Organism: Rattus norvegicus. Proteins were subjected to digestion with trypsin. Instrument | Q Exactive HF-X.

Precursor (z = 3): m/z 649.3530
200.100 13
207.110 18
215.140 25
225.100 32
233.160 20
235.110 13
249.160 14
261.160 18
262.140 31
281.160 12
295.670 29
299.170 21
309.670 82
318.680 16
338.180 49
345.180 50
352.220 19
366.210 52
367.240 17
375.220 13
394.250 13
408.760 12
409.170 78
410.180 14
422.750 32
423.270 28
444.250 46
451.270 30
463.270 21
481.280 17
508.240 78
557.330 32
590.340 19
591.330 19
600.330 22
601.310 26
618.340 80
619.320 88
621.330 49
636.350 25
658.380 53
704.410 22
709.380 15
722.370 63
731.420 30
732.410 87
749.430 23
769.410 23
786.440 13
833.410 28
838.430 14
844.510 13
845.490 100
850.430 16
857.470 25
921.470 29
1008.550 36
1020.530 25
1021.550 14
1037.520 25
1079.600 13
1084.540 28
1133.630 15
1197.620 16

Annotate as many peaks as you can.
262.140 is y2; 409.170 is y3; 508.240 is y4; 621.330 is y5; 722.370 is y6; 850.430 is y7; 921.470 is y8; 1084.540 is y9; 1197.620 is y10; 299.170 is b3; 636.350 is b6; 318.680 is b6^2; 749.430 is b7; 375.220 is b7^2; 345.180 is y3-CH4SO; 557.330 is y5-CH4SO; 658.380 is y6-CH4SO; 786.440 is y7-CH4SO; 833.410 is y7-NH3; 857.470 is y8-CH4SO; 1020.530 is y9-CH4SO; 281.160 is b3-H2O; 394.250 is b4-H2O; 481.280 is b5-H2O; 618.340 is b6-H2O; 619.320 is b6-NH3; 309.670 is b6-H2O^2; 731.420 is b7-H2O; 732.410 is b7-NH3; 366.210 is b7-H2O^2; 844.510 is b8-H2O; 845.490 is b8-NH3; 422.750 is b8-H2O^2; 1008.550 is b9-NH3; 1079.600 is b10-NH3; 215.140 is int. TL; 225.100 is int. SH; 235.110 is int. YA; 338.180 is int. ISH; 451.270 is int. LISH

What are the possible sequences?
QGLISHIIYAQTLVM(+15.99)DK
Confidence: 0.99
Close rivals: n/a